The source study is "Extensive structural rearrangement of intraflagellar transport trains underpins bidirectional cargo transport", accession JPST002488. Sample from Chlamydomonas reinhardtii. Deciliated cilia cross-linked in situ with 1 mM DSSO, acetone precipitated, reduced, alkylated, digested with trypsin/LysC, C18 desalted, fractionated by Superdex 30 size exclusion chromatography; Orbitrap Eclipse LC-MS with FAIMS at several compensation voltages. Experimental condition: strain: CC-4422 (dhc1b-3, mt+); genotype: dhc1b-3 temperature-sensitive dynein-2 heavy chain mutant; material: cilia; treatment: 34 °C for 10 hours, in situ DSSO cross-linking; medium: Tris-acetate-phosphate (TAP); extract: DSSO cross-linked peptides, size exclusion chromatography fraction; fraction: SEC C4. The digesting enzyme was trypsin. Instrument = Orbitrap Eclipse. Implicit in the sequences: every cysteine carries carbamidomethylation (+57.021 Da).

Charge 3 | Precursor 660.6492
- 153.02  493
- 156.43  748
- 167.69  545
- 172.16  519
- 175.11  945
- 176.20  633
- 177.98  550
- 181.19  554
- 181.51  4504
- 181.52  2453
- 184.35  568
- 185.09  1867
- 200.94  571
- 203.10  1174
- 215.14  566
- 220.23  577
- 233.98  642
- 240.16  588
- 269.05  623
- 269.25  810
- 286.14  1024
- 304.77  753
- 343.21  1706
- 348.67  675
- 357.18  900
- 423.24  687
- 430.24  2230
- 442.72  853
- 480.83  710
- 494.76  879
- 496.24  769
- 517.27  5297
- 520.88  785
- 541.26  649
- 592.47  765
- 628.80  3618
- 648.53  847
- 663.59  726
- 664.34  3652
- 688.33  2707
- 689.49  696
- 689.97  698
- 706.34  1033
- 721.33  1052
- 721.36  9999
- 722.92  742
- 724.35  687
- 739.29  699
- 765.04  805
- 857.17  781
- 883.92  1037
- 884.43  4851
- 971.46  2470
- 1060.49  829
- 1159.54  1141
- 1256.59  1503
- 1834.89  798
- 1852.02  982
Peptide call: TTTATTFPSTSYGFSSPAR [almost certain]
Elemental formula: C87H130N22O31
Monoisotopic mass: 1978.9272 Da
Matched intensity: 56%
Bonds covered: 10 of 18
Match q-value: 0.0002
Residues the ladder does not order: T3-F7, S9-T10, P17-R19
Fragment assignments:
175.11 a2+
185.09 b2-H2O+
203.10 b2+
286.14 b3-H2O+
343.21 y3+
357.18 b4-H2O+
430.24 y4+
442.72 y8++
517.27 y5+
628.80 y12++
664.34 y6+
706.34 b7-H2O+
721.36 y7+
724.35 b7+
884.43 y8+
971.46 y9+
1159.54 y11+
1256.59 y12+